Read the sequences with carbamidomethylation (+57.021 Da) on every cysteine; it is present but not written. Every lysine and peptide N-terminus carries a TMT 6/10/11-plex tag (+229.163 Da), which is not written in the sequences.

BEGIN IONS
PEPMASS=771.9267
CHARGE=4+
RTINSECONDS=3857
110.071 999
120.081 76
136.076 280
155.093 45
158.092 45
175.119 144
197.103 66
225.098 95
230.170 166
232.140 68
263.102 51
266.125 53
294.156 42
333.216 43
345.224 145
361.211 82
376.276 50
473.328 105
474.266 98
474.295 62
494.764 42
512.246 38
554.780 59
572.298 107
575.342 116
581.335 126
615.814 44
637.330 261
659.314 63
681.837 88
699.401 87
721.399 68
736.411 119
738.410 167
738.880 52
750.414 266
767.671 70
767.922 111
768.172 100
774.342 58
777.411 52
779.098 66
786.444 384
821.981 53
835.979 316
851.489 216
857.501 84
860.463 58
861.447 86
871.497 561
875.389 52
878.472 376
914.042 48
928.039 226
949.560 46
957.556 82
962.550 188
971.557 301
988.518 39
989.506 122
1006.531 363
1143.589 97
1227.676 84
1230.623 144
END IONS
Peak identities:
175.119	y1
232.140	y2
345.224	y3
474.266	y4
637.330	y5
750.414	y6
878.472	y7
1006.531	y8
1143.589	y9
572.298	y9^2
1230.623	y10
615.814	y10^2
361.211	b1
474.295	b2
575.342	b3
738.410	b4
851.489	b5
581.335	b8^2
786.444	b12^2
835.979	b13^2
871.497	b14^2
928.039	b15^2
971.557	b16^2
736.411	b18^3
779.098	b19^3
158.092	y1-17
860.463	y7-18
861.447	y7-17
988.518	y8-18
989.506	y8-17
494.764	y8-18^2
962.550	b16-18^2
333.216	a1
767.671	precursor-17^4
197.103	internal SH-28
225.098	internal SH
266.125	internal HQ
110.071	H immonium
136.076	Y immonium
230.170	intact tag
767.922	precursor-17^4 13C
768.172	precursor-17^4 13C2
Top candidate: MLTYLPGRPIAEVAISHQQLYEIGR (99%)
Modified residues: only the fixed ones; Molecular formula: C137[13C]4H227N36[15N]O38S; Matched intensity: 84%; Backbone bonds with an ion: 19 of 24; Source protein: Hydroxylysine kinase (Hykk, Q5U5V2); Measured neutral mass: 3083.678 Da

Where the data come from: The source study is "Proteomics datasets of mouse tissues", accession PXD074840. The analysed material came from Mus musculus. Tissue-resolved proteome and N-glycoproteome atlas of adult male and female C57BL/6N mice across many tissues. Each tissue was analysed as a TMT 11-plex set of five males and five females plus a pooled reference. Experimental condition: strain: C57BL/6N; sex: male and female mixed in TMT set. Enzymatic digestion was performed using trypsin. Note that the data were acquired on Orbitrap Exploris 240 with HCD fragmentation.